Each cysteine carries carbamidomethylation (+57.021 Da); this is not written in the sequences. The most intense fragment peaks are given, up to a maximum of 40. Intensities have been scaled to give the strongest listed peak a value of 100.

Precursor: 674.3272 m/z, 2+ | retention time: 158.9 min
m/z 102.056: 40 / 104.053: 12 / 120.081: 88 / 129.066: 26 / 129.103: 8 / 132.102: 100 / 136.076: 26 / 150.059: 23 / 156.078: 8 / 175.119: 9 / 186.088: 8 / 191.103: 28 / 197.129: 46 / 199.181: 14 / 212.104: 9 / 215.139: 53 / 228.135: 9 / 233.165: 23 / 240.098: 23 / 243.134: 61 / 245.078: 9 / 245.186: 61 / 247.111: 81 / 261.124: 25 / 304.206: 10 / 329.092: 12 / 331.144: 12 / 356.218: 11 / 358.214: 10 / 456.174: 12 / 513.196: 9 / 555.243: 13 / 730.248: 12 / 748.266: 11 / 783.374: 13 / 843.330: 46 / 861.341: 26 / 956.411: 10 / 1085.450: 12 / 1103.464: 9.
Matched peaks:
imm. E 102.056
b2 129.066
y1 132.102
b3 186.088
y2 245.186
int. GCL 331.144
y3-H2O 356.218
b6-H2O 513.196
b8-H2O 730.248
b9-H2O 843.330
b9 861.341
b10-H2O 956.411
b11-H2O 1085.450
b11 1103.464
Candidate sequences: {"GAGTDEGCLIEIL": "99%"}
Modifications: only the fixed ones
Precursor mass error: +0.8 ppm
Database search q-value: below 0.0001
Protein: Annexin A4 (ANXA4, P09525)
Position in protein: 101-113
Precursor neutral mass: 1346.640 Da
Cleavage: one end was not made by the enzyme

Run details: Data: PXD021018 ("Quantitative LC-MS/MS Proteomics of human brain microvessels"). Organism(s): Homo sapiens. Label-free quantitative proteomics of microvessels isolated from human brain samples to measure drug-metabolizing enzymes, transporters and other proteins for use in physiologically based pharmacokinetic models. The samples are individual donor brains. Sample conditions: material: brain microvessels; extract: tryptic peptides (FASP). The sample was digested using trypsin. Fragment spectra were generated by HCD and measured on Q Exactive HF.